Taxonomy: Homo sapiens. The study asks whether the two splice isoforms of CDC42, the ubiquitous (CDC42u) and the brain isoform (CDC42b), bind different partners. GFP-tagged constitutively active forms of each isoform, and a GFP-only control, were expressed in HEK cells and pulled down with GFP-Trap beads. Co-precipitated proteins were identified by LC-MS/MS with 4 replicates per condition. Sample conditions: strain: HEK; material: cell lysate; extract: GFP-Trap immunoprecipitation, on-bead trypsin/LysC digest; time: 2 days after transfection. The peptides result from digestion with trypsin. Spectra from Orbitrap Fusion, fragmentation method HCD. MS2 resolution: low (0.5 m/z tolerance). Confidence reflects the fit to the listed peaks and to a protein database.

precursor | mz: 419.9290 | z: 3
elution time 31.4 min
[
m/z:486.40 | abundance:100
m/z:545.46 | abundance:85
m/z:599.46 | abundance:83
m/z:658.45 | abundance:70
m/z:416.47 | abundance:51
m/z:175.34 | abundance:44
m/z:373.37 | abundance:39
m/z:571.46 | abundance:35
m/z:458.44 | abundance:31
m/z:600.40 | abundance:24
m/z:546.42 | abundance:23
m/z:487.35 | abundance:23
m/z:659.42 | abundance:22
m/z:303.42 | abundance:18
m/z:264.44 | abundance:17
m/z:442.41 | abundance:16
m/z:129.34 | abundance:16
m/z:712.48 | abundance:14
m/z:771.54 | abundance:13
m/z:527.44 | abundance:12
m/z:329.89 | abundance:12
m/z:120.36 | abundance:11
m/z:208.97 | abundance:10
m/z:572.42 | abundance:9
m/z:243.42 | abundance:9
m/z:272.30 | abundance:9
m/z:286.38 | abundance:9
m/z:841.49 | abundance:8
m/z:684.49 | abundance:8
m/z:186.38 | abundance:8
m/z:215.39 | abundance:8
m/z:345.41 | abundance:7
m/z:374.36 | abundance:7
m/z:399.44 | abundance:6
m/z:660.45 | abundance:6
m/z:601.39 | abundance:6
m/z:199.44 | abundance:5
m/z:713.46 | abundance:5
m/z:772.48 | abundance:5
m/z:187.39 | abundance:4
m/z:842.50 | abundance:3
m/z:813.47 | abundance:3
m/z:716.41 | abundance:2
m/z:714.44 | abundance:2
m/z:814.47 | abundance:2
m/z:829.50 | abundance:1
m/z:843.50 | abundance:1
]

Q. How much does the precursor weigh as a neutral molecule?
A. 1256.765 Da, from (m/z − 1.00728) × 3.

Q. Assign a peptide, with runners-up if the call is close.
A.
  MKIINLKLER (99%)

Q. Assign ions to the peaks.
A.
486.40 b4
545.46 y4
658.45 y5
175.34 y1
373.37 b3
458.44 a4
546.42 y4+i
487.35 b4+i
659.42 y5+i
527.44 y4-H2O
329.89 y5^2
841.49 b7
345.41 a3
374.36 b3+i
399.44 y3-H2O
842.50 b7+i

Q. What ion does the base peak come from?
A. m/z 486.40 is labelled b4, which refers to the first 4 residues (MKII), charge 1+.

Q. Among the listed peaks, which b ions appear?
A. b3, b4 and b7.

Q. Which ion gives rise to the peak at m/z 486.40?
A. Identity of m/z 486.40: b4 - the first 4 residues (MKII), charge 1+.